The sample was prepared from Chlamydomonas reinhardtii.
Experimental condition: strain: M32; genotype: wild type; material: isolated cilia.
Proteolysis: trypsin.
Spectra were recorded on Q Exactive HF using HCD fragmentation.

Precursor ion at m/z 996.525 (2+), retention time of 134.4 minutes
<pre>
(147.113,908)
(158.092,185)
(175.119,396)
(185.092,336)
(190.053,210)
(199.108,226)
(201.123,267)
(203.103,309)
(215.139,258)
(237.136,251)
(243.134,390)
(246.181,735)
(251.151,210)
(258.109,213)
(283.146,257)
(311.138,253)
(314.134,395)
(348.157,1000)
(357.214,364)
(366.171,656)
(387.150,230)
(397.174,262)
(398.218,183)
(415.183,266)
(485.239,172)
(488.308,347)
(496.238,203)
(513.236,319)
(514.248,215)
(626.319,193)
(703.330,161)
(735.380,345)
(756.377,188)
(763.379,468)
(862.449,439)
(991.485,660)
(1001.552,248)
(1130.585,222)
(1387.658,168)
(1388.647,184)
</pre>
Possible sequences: {"TTYFLHVEPTDTVLEVK": "99%"}
Elemental formula: C92H142N20O29
Explained intensity: 84%
Protein match: Ubiquitin-like domain-containing protein (CHLRE_12g554750v5, A0A2K3D5V9)
Residues: 12-28
Neutral mass: 1991.035 Da
Peak identities:
y1	147.113
y2	246.181
y4	488.308
y9	1001.552
y10	1130.585
b2	203.103
b3	366.171
b4	513.236
b5	626.319
b6	763.379
b7	862.449
b8	991.485
b12^2	703.330
y3-18	357.214
b2-18	185.092
b3-18	348.157
b12-18	1387.658
a4	485.239
a6	735.380
internal PT	199.108
internal TV	201.123
internal LE-28	215.139
internal HV	237.136
internal LE	243.134
internal LH	251.151
internal YF-28	283.146
internal YF	311.138
internal PTD	314.134
internal FLH	398.218
internal PTDT	415.183
internal PTDTV	514.248